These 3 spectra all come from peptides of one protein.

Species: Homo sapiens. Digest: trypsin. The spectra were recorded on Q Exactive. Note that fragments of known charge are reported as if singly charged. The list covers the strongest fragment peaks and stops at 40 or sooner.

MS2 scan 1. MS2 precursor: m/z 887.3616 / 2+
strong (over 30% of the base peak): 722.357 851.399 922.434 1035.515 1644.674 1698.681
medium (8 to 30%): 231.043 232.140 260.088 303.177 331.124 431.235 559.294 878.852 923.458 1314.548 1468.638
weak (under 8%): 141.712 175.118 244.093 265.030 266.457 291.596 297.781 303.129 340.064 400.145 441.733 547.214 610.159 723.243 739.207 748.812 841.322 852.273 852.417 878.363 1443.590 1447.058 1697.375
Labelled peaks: 175.118: y1, 232.140: y2, 303.177: y3, 431.235: y4, 559.294: y5, 722.357: y6, 851.399: y7, 922.434: y8, 1035.515: y9, 1443.590: y10, 260.088: b3, 331.124: b4, 739.207: b5, 748.812: y11-H2O++, 303.129: a4, 878.363: prec-H2O++, 878.852: prec-NH3++, 244.093: GDA internal
Rank 1: SGDAC(gsh)IAEYQQAGR, high, 90%

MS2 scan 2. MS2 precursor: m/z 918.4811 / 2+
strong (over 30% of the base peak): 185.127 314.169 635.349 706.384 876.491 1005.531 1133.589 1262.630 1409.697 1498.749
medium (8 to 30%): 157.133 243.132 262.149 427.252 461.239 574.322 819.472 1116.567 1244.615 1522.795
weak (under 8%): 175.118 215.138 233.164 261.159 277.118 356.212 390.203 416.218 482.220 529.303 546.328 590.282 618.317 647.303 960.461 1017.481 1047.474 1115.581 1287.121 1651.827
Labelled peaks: 175.118: y1, 262.149: y2, 635.349: y5, 706.384: y6, 819.472: y7, 876.491: y8, 1005.531: y9, 1133.589: y10, 1262.630: y11, 1409.697: y12, 1651.827: y14, 185.127: b2, 314.169: b3, 427.252: b4, 574.322: b5, 960.461: b8, 1017.481: b9, 618.317: y5-NH3, 1115.581: y10-H2O, 1116.567: y10-NH3, 1244.615: y11-H2O, 157.133: a2, 546.328: a5, 215.138: LE-CO internal, 233.164: LF-CO internal, 243.132: LE internal, 261.159: LF internal, 277.118: FE internal, 390.203: ELF internal, 461.239: PYLS internal
Rank 1: ALELFEQEGLAPYLSR, very high, 99%

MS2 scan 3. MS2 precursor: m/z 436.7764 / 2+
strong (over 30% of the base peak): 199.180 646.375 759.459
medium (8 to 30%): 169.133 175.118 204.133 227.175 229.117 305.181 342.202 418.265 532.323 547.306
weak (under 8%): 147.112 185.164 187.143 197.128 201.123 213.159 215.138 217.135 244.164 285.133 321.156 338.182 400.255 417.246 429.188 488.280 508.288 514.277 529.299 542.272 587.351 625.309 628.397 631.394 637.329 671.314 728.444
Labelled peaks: 147.112: y1, 204.133: y2, 305.181: y3, 418.265: y4, 547.306: y5, 646.375: y6, 759.459: y7, 227.175: b2, 400.255: y4-H2O, 201.123: y4-NH3++, 529.299: y5-H2O, 199.180: a2, 185.164: LV-CO internal, 187.143: LT-CO internal, 197.128: LT-H2O internal, 213.159: LV internal, 215.138: LT internal, 229.117: VE internal, 342.202: LVE internal
Rank 1: ILVELTGK, very high, 99%

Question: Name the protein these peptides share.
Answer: Bifunctional ligase/repressor BirA (birA, P06709, Escherichia coli).

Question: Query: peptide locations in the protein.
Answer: SGDACIAEYQQAGR (103-116), ILVELTGK (187-194), ALELFEQEGLAPYLSR (249-264).

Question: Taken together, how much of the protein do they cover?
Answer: 38 of 321 residues covered (12%).